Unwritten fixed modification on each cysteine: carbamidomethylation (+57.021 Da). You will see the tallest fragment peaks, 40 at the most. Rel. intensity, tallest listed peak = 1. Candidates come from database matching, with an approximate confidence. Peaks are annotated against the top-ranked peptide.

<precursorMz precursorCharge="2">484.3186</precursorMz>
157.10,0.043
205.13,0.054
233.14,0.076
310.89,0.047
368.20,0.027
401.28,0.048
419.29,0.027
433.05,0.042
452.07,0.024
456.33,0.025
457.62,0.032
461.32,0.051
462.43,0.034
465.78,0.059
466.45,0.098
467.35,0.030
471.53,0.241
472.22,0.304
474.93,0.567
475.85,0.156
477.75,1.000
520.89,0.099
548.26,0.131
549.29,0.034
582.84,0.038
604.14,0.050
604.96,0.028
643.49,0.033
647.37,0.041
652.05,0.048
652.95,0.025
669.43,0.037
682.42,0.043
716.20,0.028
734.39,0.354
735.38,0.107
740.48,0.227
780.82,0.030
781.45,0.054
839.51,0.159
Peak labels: 474.93 = precursor-H2O²⁺; 669.43 = y7; 740.48 = y8; 839.51 = y9
Proposed peptides:
#1 KVAAAPLVAK [high]
Mods: none
Chemical formula: C45H82N12O11
Calculated mass: 966.6226 Da
Precursor neutral mass: 966.623 Da
Order not shown by the fragments: A4-K10

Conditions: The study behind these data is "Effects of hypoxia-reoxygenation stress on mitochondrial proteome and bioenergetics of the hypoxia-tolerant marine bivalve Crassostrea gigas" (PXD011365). Material from Magallana gigas was analysed. Conditions of this sample: material: gill mitochondria; extract: phosphoprotein-enriched mitochondrial proteins. enzyme=trypsin. Low-resolution MS/MS; allow 0.5 m/z on fragment masses.